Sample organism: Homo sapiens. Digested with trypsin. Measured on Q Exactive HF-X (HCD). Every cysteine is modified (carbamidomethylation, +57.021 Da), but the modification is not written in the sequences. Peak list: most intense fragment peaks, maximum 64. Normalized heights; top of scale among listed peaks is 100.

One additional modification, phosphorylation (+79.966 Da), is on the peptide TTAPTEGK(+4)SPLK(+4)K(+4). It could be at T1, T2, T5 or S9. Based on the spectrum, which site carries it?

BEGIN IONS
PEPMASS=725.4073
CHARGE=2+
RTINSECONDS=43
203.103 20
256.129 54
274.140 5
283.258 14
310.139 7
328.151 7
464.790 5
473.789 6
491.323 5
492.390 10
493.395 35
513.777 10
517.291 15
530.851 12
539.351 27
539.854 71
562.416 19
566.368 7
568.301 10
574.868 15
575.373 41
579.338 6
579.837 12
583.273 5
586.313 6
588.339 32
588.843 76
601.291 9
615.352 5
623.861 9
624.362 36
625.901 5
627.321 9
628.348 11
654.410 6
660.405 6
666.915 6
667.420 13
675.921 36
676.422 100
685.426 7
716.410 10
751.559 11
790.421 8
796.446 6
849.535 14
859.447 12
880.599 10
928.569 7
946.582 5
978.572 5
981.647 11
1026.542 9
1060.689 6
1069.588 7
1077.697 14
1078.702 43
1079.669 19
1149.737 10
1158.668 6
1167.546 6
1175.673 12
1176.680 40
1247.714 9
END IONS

The location is S9: TTAPTEGK(+4)S(ph)PLK(+4)K(+4). There is a fit between b8 at 790.421, y7 at 849.535 and y8 at 978.572 and S9, and none between b8 at 790.421, y7 at 849.535 and y8 at 978.572 and T5. The observation of y10^2 at 588.843, y11^2 at 624.362 and y10 at 1176.680 is consistent with S9 and inconsistent with T2. There is a fit between y10^2 at 588.843, y11^2 at 624.362 and y10 at 1176.680 and S9, and none between y10^2 at 588.843, y11^2 at 624.362 and y10 at 1176.680 and T1.

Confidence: 0.99
Matched peaks:
203.103	b2
256.129	b3-H2O
274.140	b3
283.258	y2
310.139	internal-PTE-H2O
328.151	internal-PTE
491.323	y9-H3PO4^2
493.395	y4
517.291	internal-PTEGK(+4)
539.854	y10-H3PO4^2
562.416	y5-H3PO4
575.373	y11-H3PO4^2
579.837	y10-H2O^2
583.273	b6-H2O
588.843	y10^2
615.352	y11-H2O^2
624.362	y11^2
625.901	y12-H3PO4^2
676.422	precursor-H3PO4^2
716.410	precursor-H2O^2
751.559	y7-H3PO4
790.421	b8
849.535	y7
859.447	b9-H3PO4
880.599	y8-H3PO4
978.572	y8
981.647	y9-H3PO4
1069.588	b11-H3PO4
1078.702	y10-H3PO4
1149.737	y11-H3PO4
1158.668	y10-H2O
1176.680	y10
1247.714	y11